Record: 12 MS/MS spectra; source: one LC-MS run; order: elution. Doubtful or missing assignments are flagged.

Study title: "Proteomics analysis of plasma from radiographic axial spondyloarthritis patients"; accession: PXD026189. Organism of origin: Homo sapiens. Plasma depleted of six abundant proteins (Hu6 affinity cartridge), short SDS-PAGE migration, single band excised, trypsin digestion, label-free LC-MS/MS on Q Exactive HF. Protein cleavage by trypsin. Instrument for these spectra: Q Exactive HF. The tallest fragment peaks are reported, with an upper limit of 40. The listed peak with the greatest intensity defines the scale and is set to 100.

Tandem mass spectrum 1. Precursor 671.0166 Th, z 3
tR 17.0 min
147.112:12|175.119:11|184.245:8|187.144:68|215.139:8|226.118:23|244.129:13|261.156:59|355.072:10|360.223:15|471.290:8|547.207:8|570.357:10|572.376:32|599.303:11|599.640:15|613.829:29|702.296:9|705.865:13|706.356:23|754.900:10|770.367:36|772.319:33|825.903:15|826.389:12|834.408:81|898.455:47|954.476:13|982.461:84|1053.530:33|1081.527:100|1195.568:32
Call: TLKQEEETHIRNEQVR with an M+1 precursor
Match probability: 0.90
PTMs: none
Theoretical neutral mass: 2009.0290 Da
Intensity explained: 36%
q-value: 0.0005
What each peak is: 175.12: y1, 705.87: y11²⁺, 770.37: y12²⁺, 834.41: y13²⁺, 898.46: y14²⁺, 599.30: y14³⁺, 215.14: b2, 471.29: b4, 825.90: y13-NH3²⁺, 187.14: a2, 599.64: y14³⁺ 13C

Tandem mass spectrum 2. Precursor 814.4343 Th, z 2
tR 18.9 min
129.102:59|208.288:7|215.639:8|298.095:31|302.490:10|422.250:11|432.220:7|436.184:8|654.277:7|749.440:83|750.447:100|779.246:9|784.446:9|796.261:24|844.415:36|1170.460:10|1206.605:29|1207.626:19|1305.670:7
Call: KGHVSFKPSLDQ[+0.9840]QR
Match probability: 0.50
Not ruled out: KGHVSFKPSLDQQ[+0.9840]R 0.40
The site of the modification is ambiguous.
What each peak is (top candidate): 432.22: y3, 844.42: y7, 1206.61: y10, 1305.67: y11, 422.25: b4, 784.45: b7

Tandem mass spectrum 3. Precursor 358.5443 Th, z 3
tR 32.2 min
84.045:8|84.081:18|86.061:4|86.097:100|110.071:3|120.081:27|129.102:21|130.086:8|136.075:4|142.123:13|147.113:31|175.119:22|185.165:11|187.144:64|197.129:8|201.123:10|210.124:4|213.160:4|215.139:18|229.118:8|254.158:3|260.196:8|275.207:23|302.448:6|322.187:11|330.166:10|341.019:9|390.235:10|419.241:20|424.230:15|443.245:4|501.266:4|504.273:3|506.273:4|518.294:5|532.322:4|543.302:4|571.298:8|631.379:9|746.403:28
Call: LTLDIQN[+0.9840]KK
Match probability: 0.98
PTMs: deamidation on N7
Theoretical neutral mass: 1072.6128 Da
Intensity explained: 67%
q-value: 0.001
What each peak is: 147.11: y1, 275.21: y2, 390.24: y3, 518.29: y4, 631.38: y5, 746.40: y6, 215.14: b2, 443.25: b4, 129.10: y1-H2O, 130.09: y1-NH3, 501.27: y4-NH3, 197.13: b2-H2O, 187.14: a2, 201.12: LD-CO internal, 229.12: LD internal, 330.17: TLD internal, 84.05: imm Q-NH3, 84.08: imm K-NH3, 86.10: imm L/I

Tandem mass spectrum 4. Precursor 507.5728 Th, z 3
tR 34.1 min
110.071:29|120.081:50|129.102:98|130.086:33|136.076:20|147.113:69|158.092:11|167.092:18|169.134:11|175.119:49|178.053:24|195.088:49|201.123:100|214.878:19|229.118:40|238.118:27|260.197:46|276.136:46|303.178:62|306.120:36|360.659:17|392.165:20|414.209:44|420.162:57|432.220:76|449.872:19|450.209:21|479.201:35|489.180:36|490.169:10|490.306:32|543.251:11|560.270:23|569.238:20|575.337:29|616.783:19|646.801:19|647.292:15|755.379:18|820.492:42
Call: VEPLRAELQEGAR, carrying an iron(III) ion in place of three protons (+52.911 Da) at an undetermined site
Match probability: 0.40
Not ruled out: none of these 0.60
What each peak is: 175.12: y1, 303.18: y3, 432.22: y4, 646.80: y11²⁺, 229.12: b2, 158.09: y1-NH3, 414.21: y4-H2O, 543.25: y5-NH3, 201.12: a2

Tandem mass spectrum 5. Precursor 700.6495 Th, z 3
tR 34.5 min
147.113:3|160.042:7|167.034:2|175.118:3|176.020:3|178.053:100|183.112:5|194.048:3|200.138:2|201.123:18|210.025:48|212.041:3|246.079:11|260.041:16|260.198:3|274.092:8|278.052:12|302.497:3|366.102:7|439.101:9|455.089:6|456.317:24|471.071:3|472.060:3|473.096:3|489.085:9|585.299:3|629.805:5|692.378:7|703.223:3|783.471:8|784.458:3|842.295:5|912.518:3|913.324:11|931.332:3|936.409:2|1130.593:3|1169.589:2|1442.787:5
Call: EVSSC[+57.0215]HC[+57.0215]APC[+57.0215]Q[+0.9840]GNGVPVLK
Match probability: 0.45
Not ruled out: EVSSC[+57.0215]HC[+57.0215]APC[+57.0215]QGN[+0.9840]GVPVLK 0.40
The site of the modification is ambiguous.
What each peak is (top candidate): 147.11: y1, 260.20: y2, 456.32: y4, 783.47: y8, 912.52: y9, 1169.59: y11, 585.30: y11²⁺, 936.41: y17²⁺, 931.33: b8, 842.30: b7-H2O, 913.32: b8-H2O, 201.12: a2

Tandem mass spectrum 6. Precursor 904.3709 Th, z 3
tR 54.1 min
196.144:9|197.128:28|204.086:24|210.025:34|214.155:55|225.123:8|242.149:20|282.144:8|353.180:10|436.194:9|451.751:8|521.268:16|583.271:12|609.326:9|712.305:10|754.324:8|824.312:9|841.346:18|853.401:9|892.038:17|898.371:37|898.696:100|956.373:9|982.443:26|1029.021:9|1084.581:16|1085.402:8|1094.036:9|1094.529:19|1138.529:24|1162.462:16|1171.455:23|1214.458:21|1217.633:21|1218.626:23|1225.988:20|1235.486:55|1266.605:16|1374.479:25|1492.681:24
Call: QLGAGSIEEC[+57.0215]AAKC[+57.0215]EEDEEFTC[+57.0215]R with a sodium ion in place of a proton (+21.982 Da); the site is not settled
Match probability: 0.40
Not ruled out: none of these 0.60
What each peak is: 436.19: y3, 583.27: y4, 712.31: y5, 841.35: y6, 956.37: y7, 1085.40: y8, 1214.46: y9, 1374.48: y10, 1171.46: y19²⁺, 1235.49: y21²⁺, 242.15: b2, 824.31: y6-NH3, 1162.46: y19-H2O²⁺, 225.12: b2-NH3, 282.14: b3-NH3, 353.18: b4-NH3, 609.33: b7-H2O, 214.16: a2, 898.37: prec-H2O³⁺, 898.70: prec-NH3³⁺

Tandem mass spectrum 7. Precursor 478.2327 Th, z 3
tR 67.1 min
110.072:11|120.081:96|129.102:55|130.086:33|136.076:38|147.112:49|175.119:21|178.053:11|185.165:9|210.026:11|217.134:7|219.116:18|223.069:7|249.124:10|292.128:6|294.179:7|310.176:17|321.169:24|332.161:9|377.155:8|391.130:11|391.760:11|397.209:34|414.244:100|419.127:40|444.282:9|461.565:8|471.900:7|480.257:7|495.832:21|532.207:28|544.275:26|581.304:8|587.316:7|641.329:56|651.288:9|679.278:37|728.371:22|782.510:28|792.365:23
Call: EQHLFLPFSYK + an aluminium ion in place of three protons (+23.958 Da) (site open)
Match probability: 0.90
What each peak is: 147.11: y1, 310.18: y2, 397.21: y3, 544.28: y4, 641.33: y5, 321.17: y5²⁺, 419.13: b3, 532.21: b4, 679.28: b5, 792.37: b6, 129.10: y1-H2O, 130.09: y1-NH3, 391.13: a3, 332.16: PFS internal, 110.07: imm H, 120.08: imm F, 136.08: imm Y

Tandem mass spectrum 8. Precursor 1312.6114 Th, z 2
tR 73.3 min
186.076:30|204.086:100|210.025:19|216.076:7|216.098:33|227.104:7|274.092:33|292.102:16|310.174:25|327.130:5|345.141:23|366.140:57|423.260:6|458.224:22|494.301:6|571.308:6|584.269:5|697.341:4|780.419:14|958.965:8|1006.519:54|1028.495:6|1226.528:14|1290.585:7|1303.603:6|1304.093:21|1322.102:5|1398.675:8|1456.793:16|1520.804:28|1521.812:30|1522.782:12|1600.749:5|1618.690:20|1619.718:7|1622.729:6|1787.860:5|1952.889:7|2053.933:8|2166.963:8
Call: NTEILTGSWSDQTYPEGTQAIYK, carrying a sodium ion in place of a proton (+21.982 Da) at an undetermined site
Match probability: 0.90
What each peak is: 310.17: y2, 423.26: y3, 494.30: y4, 780.42: y7, 1006.52: y9, 1398.68: y12, 1622.73: y14, 1952.89: y17, 2053.93: y18, 2166.96: y19, 216.10: b2, 345.14: b3, 458.22: b4, 571.31: b5, 1226.53: b11, 1618.69: b14, 327.13: b3-H2O, 1303.60: prec-H2O²⁺, 1304.09: prec-NH3²⁺, 227.10: PE internal, 584.27: PEGTQA internal

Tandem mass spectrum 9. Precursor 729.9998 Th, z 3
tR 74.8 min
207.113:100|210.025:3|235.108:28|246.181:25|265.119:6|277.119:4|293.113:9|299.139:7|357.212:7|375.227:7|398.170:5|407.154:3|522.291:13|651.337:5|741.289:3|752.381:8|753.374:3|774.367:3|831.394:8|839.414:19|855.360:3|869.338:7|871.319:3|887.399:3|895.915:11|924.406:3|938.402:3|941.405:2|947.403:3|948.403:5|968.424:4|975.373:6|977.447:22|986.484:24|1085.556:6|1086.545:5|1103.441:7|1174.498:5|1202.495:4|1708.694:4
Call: none found

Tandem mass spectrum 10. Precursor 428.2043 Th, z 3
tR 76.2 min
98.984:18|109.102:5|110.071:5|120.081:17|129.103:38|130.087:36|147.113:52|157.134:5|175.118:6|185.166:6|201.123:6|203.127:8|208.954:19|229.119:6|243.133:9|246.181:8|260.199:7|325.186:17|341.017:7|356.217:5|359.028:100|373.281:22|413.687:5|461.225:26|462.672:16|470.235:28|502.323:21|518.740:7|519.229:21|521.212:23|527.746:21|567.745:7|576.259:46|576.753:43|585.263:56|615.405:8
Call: IDDIWNLEVK with a calcium ion in place of two protons (+37.947 Da) (unlocalised)
Match probability: 0.90
What each peak is: 147.11: y1, 246.18: y2, 470.24: y7²⁺, 527.75: y8²⁺, 585.26: y9²⁺, 229.12: b2, 129.10: y1-H2O, 130.09: y1-NH3, 461.23: y7-H2O²⁺, 518.74: y8-H2O²⁺, 576.26: y9-H2O²⁺, 576.75: y9-NH3²⁺, 201.12: a2

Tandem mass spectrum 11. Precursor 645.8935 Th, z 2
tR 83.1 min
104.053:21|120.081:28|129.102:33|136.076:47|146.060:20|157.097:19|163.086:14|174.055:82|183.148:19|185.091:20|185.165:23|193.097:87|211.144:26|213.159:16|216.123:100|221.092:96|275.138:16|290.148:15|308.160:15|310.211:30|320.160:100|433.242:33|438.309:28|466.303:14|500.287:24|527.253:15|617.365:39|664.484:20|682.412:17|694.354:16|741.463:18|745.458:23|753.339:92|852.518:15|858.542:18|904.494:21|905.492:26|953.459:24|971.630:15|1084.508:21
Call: GYVIIKPLVW[+3.9949]V
Match probability: 0.90
PTMs: oxidation to kynurenine on W10
Theoretical neutral mass: 1289.7747 Da
Intensity explained: 44%
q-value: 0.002
What each peak is: 308.16: y2, 617.37: y5, 745.46: y6, 858.54: y7, 971.63: y8, 221.09: b2, 320.16: b3, 433.24: b4, 290.15: y2-H2O, 193.10: a2, 310.21: PLV internal, 438.31: KPLV internal, 500.29: PLVW[+3.9949] internal, 136.08: imm Y

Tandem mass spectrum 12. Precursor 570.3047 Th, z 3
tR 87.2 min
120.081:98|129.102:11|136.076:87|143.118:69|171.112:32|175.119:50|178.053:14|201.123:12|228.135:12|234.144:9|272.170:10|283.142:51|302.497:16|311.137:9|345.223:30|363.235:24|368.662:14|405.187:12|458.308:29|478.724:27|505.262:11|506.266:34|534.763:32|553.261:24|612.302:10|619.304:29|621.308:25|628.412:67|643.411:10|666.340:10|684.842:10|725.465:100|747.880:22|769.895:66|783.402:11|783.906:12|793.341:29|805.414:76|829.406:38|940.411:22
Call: VAGLLEDTFPGLLGLR plus a potassium ion in place of a proton (+37.956 Da), site not determined
Match probability: 0.90
What each peak is: 175.12: y1, 345.22: y3, 458.31: y4, 628.41: y6, 725.47: y7, 363.24: y7²⁺, 684.84: y12²⁺, 769.90: y14²⁺, 805.41: y15²⁺, 171.11: b2, 228.14: b3, 621.31: b6, 619.30: y11-H2O²⁺, 143.12: a2, 120.08: imm F